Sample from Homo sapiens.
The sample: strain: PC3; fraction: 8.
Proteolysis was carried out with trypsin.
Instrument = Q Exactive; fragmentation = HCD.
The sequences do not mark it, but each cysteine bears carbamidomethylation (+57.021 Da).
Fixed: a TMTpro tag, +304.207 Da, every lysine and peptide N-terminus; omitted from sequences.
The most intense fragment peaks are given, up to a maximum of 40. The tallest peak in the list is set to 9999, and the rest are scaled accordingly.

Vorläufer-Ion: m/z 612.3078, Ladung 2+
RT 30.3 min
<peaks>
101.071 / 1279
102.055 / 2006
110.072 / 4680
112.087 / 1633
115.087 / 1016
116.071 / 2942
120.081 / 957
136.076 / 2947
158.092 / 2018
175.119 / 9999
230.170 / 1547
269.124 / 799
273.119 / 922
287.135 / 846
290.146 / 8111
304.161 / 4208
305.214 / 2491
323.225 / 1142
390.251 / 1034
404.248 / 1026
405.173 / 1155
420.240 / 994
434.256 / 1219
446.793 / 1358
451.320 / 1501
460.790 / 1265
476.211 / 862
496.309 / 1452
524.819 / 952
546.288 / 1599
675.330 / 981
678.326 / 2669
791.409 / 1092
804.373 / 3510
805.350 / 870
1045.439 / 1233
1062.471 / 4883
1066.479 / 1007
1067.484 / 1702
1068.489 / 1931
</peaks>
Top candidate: DEELEER
Posterior probability: 0.99
Lower-ranked matches: none in contention
Modified residues: only the fixed ones; Calculated monoisotopic mass: 1222.6002 Da; Precursor mass error: +0.7 ppm; Matched intensity: 41%; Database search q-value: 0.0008; Neutral mass: 1222.601 Da
Peak assignments: Imm-E = 102.06; Imm-R-NH3 = 112.09; y1-NH3 = 158.09; y1 = 175.12; y2-NH3 = 287.14; y2 = 304.16; intact tag = 305.21; b1 = 420.24; y4 = 546.29; y5 = 675.33; b3 = 678.33; b4 = 791.41; y6 = 804.37